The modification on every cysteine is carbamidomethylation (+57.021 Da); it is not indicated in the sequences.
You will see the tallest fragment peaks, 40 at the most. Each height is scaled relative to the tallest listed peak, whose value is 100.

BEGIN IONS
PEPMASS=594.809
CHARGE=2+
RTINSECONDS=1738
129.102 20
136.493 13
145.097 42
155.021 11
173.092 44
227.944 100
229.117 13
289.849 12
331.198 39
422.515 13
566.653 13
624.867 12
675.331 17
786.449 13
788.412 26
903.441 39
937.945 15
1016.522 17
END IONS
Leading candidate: TALDLDQTPSK
Match confidence: 0.99
Modifications: none; Theoretical neutral mass: 1187.6034 Da; Bonds covered: 5 of 10; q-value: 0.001; Order not shown by the fragments: T1-A2, D6-T8, P9-K11
Peak annotations: 331.198: y3; 675.331: y6; 788.412: y7; 903.441: y8; 1016.522: y9; 173.092: b2; 129.102: y1-H2O; 145.097: a2; 229.117: int. LD

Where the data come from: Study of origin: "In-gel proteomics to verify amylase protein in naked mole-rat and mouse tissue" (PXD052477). Species listed for the study: Mus musculus and Heterocephalus glaber. Experimental condition: extract: in-gel tryptic digest. Proteins were proteolysed with trypsin. Acquisition details: instrument Orbitrap Exploris 480, fragmentation HCD.